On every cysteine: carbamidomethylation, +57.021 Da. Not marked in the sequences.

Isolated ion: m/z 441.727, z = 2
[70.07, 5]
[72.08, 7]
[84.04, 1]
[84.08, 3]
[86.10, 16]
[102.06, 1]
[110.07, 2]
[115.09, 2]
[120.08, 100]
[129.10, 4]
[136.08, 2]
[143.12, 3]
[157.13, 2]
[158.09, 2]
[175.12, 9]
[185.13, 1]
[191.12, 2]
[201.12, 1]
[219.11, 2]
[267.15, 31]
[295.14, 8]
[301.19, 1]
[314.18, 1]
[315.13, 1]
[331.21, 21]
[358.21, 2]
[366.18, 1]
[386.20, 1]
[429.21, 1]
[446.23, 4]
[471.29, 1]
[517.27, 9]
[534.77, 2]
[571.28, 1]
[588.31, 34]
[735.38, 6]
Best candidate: FFAADGVR
Conf.: very high, 99%
Modifications: none
Formula: C41H59N11O11
Calculated mass: 881.4396 Da
Protein match: V-type proton ATPase subunit a (PTTT1_LOCUS40204, A0A8J9SDQ2)
Organism: Phaeodactylum tricornutum
Measured neutral mass: 881.439 Da
Stretches of unproven order: G6-V7
Fragment annotation:
175.12 → y1 +R
331.21 → y3 +GV
446.23 → y4 +D
517.27 → y5 +A
588.31 → y6 +A
735.38 → y7 +F
295.14 → b2 +FF
366.18 → b3 +A
158.09 → y1-NH3
314.18 → y3-NH3
429.21 → y4-NH3
571.28 → y6-NH3
267.15 → a2
191.12 → internal-FA-CO
219.11 → internal-FA
315.13 → internal-AADG
72.08 → immonium V
120.08 → immonium F

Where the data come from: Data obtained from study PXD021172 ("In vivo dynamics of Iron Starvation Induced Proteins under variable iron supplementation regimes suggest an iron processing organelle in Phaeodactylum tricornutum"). The sample was taken from Phaeodactylum tricornutum. Sample details: material: cells. The proteins underwent trypsin digestion. MS/MS acquired on Q Exactive Plus.